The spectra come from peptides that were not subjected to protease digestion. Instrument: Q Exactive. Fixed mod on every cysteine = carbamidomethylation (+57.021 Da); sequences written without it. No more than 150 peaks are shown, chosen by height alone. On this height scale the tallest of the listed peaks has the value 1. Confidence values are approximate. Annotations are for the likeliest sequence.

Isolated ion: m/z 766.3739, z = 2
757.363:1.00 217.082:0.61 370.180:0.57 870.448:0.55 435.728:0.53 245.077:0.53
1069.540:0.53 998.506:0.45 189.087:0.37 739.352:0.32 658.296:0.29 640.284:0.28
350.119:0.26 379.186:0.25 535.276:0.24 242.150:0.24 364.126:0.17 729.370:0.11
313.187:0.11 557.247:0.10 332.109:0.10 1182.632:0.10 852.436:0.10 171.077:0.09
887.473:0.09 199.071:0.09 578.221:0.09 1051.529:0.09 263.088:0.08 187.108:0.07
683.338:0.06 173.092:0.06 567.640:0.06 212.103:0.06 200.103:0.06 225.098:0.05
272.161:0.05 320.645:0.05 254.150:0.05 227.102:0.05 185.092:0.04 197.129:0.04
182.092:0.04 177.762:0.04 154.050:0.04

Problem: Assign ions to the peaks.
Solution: {"757.363": "b8", "217.082": "internal SE", "370.180": "b8-H2O²⁺", "870.448": "b9", "435.728": "b9²⁺", "245.077": "y2-H2O", "1069.540": "b11", "998.506": "b10", "189.087": "internal SE-CO", "739.352": "b8-H2O", "658.296": "b7", "640.284": "b7-H2O", "350.119": "y3", "379.186": "b8²⁺", "535.276": "b11²⁺", "242.150": "internal LQ", "729.370": "a8", "313.187": "internal LQA", "557.247": "b6", "332.109": "y3-H2O", "1182.632": "b12", "852.436": "b9-H2O", "199.071": "internal SE-H2O", "1051.529": "b11-H2O", "263.088": "y2", "173.092": "internal AT", "200.103": "internal QA", "225.098": "b2", "272.161": "internal ATV", "320.645": "b7-H2O²⁺", "254.150": "internal ATV-H2O"}

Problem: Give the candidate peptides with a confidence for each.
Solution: HSFGGATVLQALSED
P(correct): 99%
Next best: nothing close

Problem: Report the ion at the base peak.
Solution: m/z 757.363 is due to b8, that is, the first 8 residues (HSFGGATV), charge 1+.

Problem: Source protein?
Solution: Platelet-activating factor acetylhydrolase (Pla2g7, Q60963, Mus musculus), residues 271 to 285.

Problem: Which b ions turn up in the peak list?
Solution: b2, b6, b7, b8, b9, b10, b11 and b12.